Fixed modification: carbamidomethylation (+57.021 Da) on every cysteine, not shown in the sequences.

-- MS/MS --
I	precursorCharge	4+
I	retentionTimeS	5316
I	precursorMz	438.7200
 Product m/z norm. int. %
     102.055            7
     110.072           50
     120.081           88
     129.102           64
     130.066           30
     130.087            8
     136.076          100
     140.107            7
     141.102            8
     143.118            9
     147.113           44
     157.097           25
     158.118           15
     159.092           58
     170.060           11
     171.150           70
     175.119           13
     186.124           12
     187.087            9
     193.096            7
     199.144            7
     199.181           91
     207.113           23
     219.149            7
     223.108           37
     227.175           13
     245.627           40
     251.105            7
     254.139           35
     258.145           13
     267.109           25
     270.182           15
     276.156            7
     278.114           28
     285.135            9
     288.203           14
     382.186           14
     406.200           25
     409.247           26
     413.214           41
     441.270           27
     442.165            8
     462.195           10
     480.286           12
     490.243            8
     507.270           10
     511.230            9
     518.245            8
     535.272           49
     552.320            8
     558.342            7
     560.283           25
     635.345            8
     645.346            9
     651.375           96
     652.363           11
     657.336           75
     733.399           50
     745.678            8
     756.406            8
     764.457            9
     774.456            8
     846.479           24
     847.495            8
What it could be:
- KGYWPSYNVPFHEK (prob. 99%)
Formula: C85H114N20O21 | Calculated mass: 1750.8467 Da | Share of listed intensity explained: 46% | From protein: Phospholipase B-like 1 (PLBD1, Q6P4A8) | Protein positions: 395-408 | Species: Homo sapiens | Neutral mass: 1750.851 Da | Residues whose order the peaks leave open: K1-G2, Y3-W4, P5-N8
Fragment matches:
102.055 → immonium E
110.072 → immonium H
120.081 → immonium F
129.102 → y1-H2O
130.066 → y2-NH3^2
130.087 → y1-NH3
136.076 → immonium Y
147.113 → y1
159.092 → immonium W
186.124 → b2
207.113 → y3^2
258.145 → y2-H2O
276.156 → y2
382.186 → int(PFH)
413.214 → y3
507.270 → a4
511.230 → int(PFHE)
518.245 → b4-NH3
535.272 → b4
560.283 → y4
657.336 → y5
756.406 → y6

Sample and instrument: The sample was obtained from Homo sapiens. Recorded for this sample: material: peripheral blood mononuclear cells; treatment: inflammatory stimulation plus dexamethasone; extract: cytoplasmic proteins. The protease used was trypsin. Fragment ions were generated by HCD.